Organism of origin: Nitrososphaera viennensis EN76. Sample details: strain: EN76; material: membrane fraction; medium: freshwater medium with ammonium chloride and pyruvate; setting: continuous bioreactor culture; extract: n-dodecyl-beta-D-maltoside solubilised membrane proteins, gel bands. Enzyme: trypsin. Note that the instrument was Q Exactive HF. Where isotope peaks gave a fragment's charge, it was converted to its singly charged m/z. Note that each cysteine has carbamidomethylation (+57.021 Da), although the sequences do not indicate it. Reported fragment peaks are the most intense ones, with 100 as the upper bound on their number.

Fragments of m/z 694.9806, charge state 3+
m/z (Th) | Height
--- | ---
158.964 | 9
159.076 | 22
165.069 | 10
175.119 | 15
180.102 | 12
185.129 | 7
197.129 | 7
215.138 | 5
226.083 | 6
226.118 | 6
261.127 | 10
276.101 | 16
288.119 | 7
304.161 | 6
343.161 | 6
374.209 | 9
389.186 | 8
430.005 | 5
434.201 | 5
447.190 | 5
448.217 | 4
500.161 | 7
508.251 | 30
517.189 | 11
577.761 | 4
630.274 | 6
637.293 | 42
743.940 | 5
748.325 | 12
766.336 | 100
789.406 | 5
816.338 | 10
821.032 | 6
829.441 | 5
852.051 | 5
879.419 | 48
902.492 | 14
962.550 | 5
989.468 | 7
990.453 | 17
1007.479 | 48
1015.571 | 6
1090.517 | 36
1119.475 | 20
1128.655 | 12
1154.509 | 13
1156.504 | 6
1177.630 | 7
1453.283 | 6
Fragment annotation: 159.076 b2, 175.119 y1, 185.129 internal AI, 226.118 y3++, 261.127 internal IM(+15.99), 276.101 internal M(+15.99)Q, 288.119 b3, 304.161 y2, 343.161 internal NDI, 389.186 internal IM(+15.99)Q, 434.201 y3-NH3, 447.190 internal DAIM(+15.99), 500.161 b5-NH3, 508.251 y4, 517.189 b5, 577.761 y9++, 630.274 b6, 637.293 y5, 748.325 y6-H2O, 766.336 y6, 816.338 b8, 879.419 y7, 989.468 y8-H2O, 990.453 y8-NH3, 1007.479 y8, 1090.517 y9-CH4SO, 1154.509 y9
Match: SAENDIDAIM(+15.99)QLEEGFER
Assignment confidence: 0.99
Alternatives: none in contention
Modified residues: oxidation on M10
Chemical formula: C86H135N23O35S
Precursor mass error: -0.6 ppm
Intensity explained: 75%
Bond coverage: 14 of 17
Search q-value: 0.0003
Protein: Archaeal A1A0-type ATP synthase, subunit C (atpC, A0A060HTY0)
Protein's organism: Nitrososphaera viennensis
Residues whose order the peaks leave open: S1-A2, N4-D5, D7-A8